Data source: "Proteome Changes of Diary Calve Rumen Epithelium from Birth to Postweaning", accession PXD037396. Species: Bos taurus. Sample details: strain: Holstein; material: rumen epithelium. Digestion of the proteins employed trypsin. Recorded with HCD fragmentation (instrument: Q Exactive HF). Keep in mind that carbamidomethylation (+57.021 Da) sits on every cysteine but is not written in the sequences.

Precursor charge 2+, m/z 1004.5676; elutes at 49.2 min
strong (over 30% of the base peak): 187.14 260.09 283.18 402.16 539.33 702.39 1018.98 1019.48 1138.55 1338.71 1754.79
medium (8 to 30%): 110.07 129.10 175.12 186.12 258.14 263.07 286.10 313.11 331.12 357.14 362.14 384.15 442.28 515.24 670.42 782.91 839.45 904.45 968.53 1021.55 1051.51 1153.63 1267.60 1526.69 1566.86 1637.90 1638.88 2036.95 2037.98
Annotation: no assignments
Rank 1: unknown